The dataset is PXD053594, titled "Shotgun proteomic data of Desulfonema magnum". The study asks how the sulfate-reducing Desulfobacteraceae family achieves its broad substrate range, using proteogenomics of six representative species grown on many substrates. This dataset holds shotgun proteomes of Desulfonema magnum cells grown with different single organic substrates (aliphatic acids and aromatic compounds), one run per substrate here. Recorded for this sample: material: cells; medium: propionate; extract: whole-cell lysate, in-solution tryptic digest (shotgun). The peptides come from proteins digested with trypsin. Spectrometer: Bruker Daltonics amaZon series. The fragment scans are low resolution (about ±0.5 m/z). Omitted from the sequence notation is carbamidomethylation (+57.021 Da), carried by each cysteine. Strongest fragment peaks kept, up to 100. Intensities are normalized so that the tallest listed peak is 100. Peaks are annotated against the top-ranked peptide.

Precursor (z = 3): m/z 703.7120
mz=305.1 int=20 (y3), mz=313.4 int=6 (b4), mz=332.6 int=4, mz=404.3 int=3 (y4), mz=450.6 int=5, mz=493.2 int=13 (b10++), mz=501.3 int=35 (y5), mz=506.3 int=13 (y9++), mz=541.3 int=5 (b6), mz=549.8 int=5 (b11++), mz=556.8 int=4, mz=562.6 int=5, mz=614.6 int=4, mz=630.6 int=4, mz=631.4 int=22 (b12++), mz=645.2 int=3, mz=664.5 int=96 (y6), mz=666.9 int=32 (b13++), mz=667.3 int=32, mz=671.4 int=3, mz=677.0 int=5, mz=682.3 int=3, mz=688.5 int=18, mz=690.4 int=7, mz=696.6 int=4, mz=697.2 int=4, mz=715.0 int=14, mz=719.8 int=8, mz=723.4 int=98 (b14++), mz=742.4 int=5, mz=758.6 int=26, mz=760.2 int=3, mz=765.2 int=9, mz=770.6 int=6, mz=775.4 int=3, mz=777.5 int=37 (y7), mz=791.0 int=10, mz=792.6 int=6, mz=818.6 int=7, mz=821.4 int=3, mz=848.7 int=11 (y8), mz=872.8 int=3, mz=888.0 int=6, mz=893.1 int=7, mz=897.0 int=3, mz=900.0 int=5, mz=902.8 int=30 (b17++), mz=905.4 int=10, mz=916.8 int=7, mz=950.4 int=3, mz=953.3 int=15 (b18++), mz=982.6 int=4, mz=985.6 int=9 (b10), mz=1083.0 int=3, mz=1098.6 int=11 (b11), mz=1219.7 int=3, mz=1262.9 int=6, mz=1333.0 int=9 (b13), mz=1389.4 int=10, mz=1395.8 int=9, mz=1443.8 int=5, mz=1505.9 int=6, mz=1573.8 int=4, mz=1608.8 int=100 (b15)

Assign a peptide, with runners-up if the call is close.
GLAADLDDTIIYALYPVTGK (confidence 99%)

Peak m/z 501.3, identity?
It is y5 at m/z 501.3: the last 5 residues (PVTGK), charge 1+.

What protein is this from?
Pyruvate carboxylase subunit B, PycB-like (dnm_059070, A0A975GQF6), residues 453 to 472.

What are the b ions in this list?
b4, b6, b10, b11, b12, b13, b14, b15, b17 and b18.

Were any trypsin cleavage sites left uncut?
None.